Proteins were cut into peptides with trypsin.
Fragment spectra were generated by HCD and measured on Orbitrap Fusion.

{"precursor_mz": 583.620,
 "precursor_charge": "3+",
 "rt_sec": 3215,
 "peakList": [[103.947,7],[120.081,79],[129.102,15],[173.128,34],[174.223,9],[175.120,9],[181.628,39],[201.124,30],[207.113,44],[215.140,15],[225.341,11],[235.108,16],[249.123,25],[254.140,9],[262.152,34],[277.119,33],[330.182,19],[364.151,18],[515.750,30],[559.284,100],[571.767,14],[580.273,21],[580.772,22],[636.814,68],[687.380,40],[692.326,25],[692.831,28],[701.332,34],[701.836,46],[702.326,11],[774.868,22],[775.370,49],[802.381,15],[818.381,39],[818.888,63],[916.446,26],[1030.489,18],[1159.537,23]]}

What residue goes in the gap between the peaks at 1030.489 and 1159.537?
Here the gap is 129.048, a match for glutamate (E) with its residue mass of 129.043.

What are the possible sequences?
LSFELENNDKPAESR
Match confidence: 99%
Also possible: none

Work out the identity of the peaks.
imm(F) = 120.08; a2 = 173.13; y1 = 175.12; b2 = 201.12; internal SF-CO = 207.11; internal SF = 235.11; internal FE-CO = 249.12; y2 = 262.15; internal FE = 277.12; b3-H2O = 330.18; internal SFE = 364.15; y9²⁺ = 515.75; y5 = 559.28; y10²⁺ = 580.27; y10²⁺ M+1 = 580.77; y11²⁺ = 636.81; y6 = 687.38; y12-H2O²⁺ = 692.33; y12-H2O²⁺ M+1 = 692.83; y12²⁺ = 701.33; y12²⁺ M+1 = 701.84; y13²⁺ = 774.87; y14²⁺ = 818.38; y14²⁺ M+1 = 818.89; y8 = 916.45; y9 = 1030.49; y10 = 1159.54

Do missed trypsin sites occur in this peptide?
Count: 0.

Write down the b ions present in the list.
b2.

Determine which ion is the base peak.
The peak at m/z 559.284 is the ion y5, which here means the last 5 residues (PAESR), charge 1+.

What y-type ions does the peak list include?
y1, y2, y5, y6, y8, y9, y10, y11, y12, y13 and y14.